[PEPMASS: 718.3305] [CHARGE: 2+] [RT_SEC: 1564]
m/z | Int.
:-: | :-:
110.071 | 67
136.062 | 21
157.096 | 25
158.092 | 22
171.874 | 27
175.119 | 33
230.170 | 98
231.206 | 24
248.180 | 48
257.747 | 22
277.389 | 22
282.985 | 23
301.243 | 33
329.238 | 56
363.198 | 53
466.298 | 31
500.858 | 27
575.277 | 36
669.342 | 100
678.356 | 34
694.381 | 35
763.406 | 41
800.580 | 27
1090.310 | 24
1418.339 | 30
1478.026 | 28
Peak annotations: 669.342: p-H3PO4(2+); 230.170: whole tag; 110.071: imm(H); 329.238: b(1); 363.198: y(3); 763.406: b(5)-H3PO4; 575.277: y(5); 694.381: b(4); 175.119: y(1); 301.243: a(1); 466.298: b(2); 158.092: y(1)-NH3
ID: [TMT6plex]-VHNNS[Phospho]PDTSR
Confidence: 0.99
Modified residues: a TMT 6/10/11-plex tag on the N-terminus and phosphorylation on S5
Elemental formula: C52[13C]4H92N18[15N]O23P
Calculated monoisotopic mass: 1434.6456 Da
Precursor mass error: +0.6 ppm
Share of listed intensity explained: 61%
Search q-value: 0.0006
Neutral mass: 1434.646 Da
Residues whose order the peaks leave open: P6-D7, T8-S9

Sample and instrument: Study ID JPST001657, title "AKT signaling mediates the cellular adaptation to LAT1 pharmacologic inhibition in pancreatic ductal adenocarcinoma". The sample comes from Homo sapiens. Digestion enzyme: trypsin. Recorded on Q Exactive.